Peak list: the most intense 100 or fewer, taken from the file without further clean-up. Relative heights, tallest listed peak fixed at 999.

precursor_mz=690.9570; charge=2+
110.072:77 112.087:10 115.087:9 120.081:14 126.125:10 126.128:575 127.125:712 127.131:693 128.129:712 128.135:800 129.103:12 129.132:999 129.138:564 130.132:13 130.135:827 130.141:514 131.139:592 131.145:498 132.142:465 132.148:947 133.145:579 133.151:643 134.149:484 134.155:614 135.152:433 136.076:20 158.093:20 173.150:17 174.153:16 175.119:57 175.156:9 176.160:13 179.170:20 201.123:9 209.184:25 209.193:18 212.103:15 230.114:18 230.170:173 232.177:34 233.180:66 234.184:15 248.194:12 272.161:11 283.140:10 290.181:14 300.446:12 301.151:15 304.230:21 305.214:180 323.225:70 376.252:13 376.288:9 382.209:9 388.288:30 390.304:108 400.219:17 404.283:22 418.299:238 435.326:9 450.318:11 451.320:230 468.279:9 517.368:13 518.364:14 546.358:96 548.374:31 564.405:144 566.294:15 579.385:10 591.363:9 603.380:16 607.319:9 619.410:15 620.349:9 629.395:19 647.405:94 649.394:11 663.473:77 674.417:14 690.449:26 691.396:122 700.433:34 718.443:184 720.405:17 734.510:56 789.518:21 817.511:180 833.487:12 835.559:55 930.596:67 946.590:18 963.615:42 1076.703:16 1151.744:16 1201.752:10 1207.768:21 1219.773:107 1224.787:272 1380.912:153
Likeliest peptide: (tmtpro)-LQTAVLK(tmtpro)
Confidence: very strong, 99%
Other possibilities: -
Mods: a TMTpro tag on the N-terminus and a TMTpro tag on K7
Formula: C51[13C]14H115N11[15N]4O16
Monoisotopic mass: 1379.8997 Da
Mass error: -0.2 ppm
Explained intensity: 90%
Cleavages seen: 6 of 6
Organism: Homo sapiens
Measured neutral mass: 1379.899 Da
Fragment matches:
- reporter ion, 126.125
- reporter ion, 126.128
- reporter ion, 127.125
- reporter ion, 127.131
- reporter ion, 128.129
- reporter ion, 128.135
- reporter ion, 129.132
- reporter ion, 129.138
- reporter ion, 130.132
- reporter ion, 130.135
- reporter ion, 130.141
- reporter ion, 131.139
- reporter ion, 131.145
- reporter ion, 132.142
- reporter ion, 132.148
- reporter ion, 133.145
- reporter ion, 133.151
- reporter ion, 134.149
- reporter ion, 134.155
- reporter ion, 135.152
- int(QT-H2O), 212.103
- int(QT), 230.114
- int(TAV), 272.161
- int(QTA-H2O), 283.140
- int(QTA), 301.151
- cleaved tag, 305.214
- a1, 390.304
- int(QTAV), 400.219
- b1, 418.299
- y1, 451.320
- a2, 518.364
- b2, 546.358
- y2, 564.405
- a3, 619.410
- b3-H2O, 629.395
- b3, 647.405
- y3, 663.473
- a4, 690.449
- b4-H2O, 700.433
- b4, 718.443
- y4, 734.510
- a5, 789.518
- b5, 817.511
- y5, 835.559
- b6, 930.596
- y6-NH3, 946.590
- y6, 963.615
- prec, 1380.912

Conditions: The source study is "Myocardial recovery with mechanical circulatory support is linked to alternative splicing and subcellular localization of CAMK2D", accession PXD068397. The sample under study is from Homo sapiens. Enzymatic digestion was performed using trypsin. Acquisition instrument: Q Exactive HF-X. Where isotope peaks gave a fragment's charge, it was converted to its singly charged m/z.